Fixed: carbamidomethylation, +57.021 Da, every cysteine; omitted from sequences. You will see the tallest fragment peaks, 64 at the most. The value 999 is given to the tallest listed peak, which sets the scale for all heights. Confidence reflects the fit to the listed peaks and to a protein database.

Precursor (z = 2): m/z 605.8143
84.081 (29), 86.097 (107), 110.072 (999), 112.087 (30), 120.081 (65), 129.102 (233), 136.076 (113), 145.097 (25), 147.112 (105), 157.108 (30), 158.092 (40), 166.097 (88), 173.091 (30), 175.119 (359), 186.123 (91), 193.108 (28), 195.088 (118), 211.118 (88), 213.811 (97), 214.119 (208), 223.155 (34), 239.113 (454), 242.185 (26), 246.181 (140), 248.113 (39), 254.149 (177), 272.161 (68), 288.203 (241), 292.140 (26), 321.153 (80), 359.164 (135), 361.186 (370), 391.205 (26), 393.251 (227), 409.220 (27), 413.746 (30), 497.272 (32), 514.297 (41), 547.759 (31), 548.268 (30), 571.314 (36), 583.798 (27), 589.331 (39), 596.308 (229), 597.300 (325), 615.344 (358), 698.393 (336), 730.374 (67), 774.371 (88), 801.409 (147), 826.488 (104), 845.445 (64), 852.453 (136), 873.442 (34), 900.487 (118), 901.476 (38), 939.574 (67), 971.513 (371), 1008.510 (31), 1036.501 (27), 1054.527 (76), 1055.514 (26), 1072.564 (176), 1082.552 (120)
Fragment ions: 175.119 = y1 +R; 288.203 = y2 +I; 514.297 = y4 +PE; 615.344 = y5 +T; 730.374 = y6 +D; 801.409 = y7 +A; 971.513 = y9 +AV; 1072.564 = y10 +T; 239.113 = b2 +HT; 409.220 = b4 +AV; 157.108 = y1-H2O; 158.092 = y1-NH3; 497.272 = y4-NH3; 292.140 = b3-H2O; 391.205 = b4-H2O; 211.118 = a2; 596.308 = precursor-H2O(2+); 145.097 = internal-TA-CO; 173.091 = internal-TA; 254.149 = internal-TAV-H2O; 272.161 = internal-TAV; 86.097 = immonium L/I; 110.072 = immonium H; 112.087 = immonium R-NH3
Candidates, best first:
* HTAVADTPEIR selected as M+1 | fairly high
Mods: none; Backbone bonds with an ion: 8 of 10; Observed mass: 1209.614 Da (M+1 peak); Stretches of unproven order: A3-V4, P8-E9
Likely also present: RSDTSINVYR, charge 2, m/z 605.81; its peaks: 359.164 = b3; 774.371 = b7; 852.453 = y7; 873.442 = b8; 1036.501 = b9

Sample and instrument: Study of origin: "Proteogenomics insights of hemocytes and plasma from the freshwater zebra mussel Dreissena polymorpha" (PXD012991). Sample source (organism): Dreissena polymorpha. Protease: trypsin. Mass spectrometer used: Q Exactive.